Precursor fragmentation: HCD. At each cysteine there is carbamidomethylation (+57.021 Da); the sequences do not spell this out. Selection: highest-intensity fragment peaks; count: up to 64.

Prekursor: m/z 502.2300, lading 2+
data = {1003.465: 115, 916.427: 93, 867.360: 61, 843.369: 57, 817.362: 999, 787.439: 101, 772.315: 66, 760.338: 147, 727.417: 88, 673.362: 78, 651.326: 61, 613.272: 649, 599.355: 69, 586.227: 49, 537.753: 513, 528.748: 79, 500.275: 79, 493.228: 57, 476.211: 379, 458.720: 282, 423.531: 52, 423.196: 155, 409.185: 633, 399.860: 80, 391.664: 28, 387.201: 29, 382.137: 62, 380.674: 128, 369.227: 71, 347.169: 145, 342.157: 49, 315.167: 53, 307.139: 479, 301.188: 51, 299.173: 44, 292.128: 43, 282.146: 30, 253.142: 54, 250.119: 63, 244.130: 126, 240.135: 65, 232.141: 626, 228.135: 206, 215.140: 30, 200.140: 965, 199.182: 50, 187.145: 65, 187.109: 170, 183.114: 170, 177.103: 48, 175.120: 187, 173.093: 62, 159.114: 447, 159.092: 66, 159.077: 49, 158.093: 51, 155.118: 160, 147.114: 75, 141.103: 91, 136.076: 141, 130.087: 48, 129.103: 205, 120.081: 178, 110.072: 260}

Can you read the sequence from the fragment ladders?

A neutral mass of 1002.445 Da follows from the precursor at m/z 502.2300 with charge 2+.

y series | from C-terminus | start H2O + H+ (19.018):
y1 175.120: +156.102 = R
y2 232.141: +57.021 = G
y3 347.169: +115.028 = D
y4 476.211: +129.042 = E
y5 613.272: +137.061 = H
y6 760.338: +147.066 = F
y7 817.362: +57.024 = G
y8 916.427: +99.065 = V
MH+ exceeds the last y ion by 87.03, corresponding to S

In the b series, reading runs from the N-terminus and begins at a proton (1.007):
b2 187.109: +186.102 = a gap that may be S + V (this step gives no order)
b3 244.130: +57.021 = G

The match is the peptide SVGFHEDGR. Its calculated mass is 1002.452 Da.

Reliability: 0.90
Fragment annotation: 817.362: y7 | 613.272: y5 | 409.185: y7++ | 232.141: y2 | 307.139: y5++ | 159.114: a2 | 476.211: y4 | 458.720: y8++ | 110.072: imm H | 175.120: y1 | 120.081: imm F | 187.109: b2 | 760.338: y6 | 347.169: y3 | 380.674: y6++ | 244.130: b3 | 1003.465: prec | 916.427: y8 | 382.137: internal-HED | 493.228: prec-H2O++ | 158.093: y1-NH3 | 342.157: internal-GFH